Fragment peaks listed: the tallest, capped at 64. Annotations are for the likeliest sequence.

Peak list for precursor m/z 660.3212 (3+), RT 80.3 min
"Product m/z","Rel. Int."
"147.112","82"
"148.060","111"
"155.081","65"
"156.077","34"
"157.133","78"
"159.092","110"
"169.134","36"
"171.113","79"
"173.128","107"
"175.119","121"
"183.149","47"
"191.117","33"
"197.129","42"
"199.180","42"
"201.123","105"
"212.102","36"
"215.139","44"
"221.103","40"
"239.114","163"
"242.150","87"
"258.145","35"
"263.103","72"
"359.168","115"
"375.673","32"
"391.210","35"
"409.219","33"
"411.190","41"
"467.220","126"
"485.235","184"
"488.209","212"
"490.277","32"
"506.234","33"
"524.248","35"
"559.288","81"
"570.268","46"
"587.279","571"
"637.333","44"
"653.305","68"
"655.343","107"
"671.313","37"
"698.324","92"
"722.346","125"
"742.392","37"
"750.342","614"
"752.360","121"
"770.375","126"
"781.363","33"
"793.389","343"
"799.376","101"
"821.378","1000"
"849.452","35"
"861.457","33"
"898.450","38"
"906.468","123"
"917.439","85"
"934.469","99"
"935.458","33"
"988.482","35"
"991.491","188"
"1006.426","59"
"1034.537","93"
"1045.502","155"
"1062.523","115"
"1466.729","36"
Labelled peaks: 148.060 is y1 | 171.113 is int. LG | 173.128 is int. TV-CO | 201.123 is int. TV | 221.103 is int. HT-H2O | 239.114 is int. HT | 242.150 is int. ALG | 263.103 is int. FD | 359.168 is b3 | 375.673 is b6++ | 409.219 is int. GLHT | 411.190 is b7++ | 467.220 is y4-H2O | 485.235 is y4 | 488.209 is b4 | 559.288 is a5 | 587.279 is b5 | 637.333 is y6-H2O | 655.343 is y6 | 722.346 is a6 | 750.342 is b6 | 752.360 is y7-H2O | 770.375 is y7 | 793.389 is a7 | 821.378 is b7 | 906.468 is a8 | 917.439 is y8 | 934.469 is b8 | 988.482 is y9 | 991.491 is b9 | 1045.502 is y10 | 1062.523 is b10
Matches: {"RSDEVYALGAFDGLHTVE": "99%"}
Modified residues: none
Elemental formula: C87H131N23O30
Theoretical neutral mass: 1977.9432 Da
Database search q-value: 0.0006
Species: Equus caballus
Measured neutral mass: 1977.942 Da
Cleavage: one end was not made by the enzyme
Order taken from the database: R1-D3, G13-L14, H15-V17

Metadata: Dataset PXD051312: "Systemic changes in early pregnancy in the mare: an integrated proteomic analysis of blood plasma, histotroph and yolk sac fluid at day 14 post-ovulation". The sample was obtained from Equus caballus. Proteolytic enzyme: trypsin. Fragment ions were generated by HCD.